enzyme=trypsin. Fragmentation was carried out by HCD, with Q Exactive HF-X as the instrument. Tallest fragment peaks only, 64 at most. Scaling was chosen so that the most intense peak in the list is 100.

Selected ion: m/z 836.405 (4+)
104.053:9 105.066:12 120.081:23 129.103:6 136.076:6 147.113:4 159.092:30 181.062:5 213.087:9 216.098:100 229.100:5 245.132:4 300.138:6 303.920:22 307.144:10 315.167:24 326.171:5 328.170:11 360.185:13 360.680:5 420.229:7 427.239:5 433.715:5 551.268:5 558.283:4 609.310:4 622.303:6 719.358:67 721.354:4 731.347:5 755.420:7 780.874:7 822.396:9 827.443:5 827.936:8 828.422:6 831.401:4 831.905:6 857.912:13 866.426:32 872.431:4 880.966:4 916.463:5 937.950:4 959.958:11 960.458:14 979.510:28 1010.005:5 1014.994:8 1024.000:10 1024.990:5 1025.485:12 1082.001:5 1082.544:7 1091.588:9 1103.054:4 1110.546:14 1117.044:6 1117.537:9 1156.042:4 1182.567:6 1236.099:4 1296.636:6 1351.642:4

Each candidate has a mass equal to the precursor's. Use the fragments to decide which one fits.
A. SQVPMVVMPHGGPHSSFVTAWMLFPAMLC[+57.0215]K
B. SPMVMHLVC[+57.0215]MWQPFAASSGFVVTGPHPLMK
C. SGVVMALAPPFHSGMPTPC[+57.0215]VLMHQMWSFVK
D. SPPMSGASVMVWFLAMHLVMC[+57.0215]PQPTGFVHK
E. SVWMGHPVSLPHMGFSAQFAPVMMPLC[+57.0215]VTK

Answer: A
Matched ions (b and y): 20 for A, 1 for B, 3 for C, 1 for D and 2 for E.

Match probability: 99%
Interpreted peaks:
104.053,immonium M
120.081,immonium F
129.103,y1-H2O
147.113,y1
159.092,immonium W
216.098,b2
229.100,internal PM
245.132,internal ML
300.138,internal PAM
307.144,y2
315.167,b3
328.170,internal VPM
360.185,y6²⁺
420.229,y3
427.239,internal VPMV
433.715,y7²⁺
551.268,y4
622.303,y5
719.358,y6
831.905,precursor-H2O⁴⁺
866.426,y7
872.431,b8
937.950,b18²⁺
979.510,y8
1014.994,b20-H2O²⁺
1024.000,b20²⁺
1082.001,y19-NH3²⁺
1110.546,y9
1117.044,b21²⁺
1117.537,b21²⁺ M+1
1182.567,b22²⁺
1236.099,y22²⁺
1296.636,y10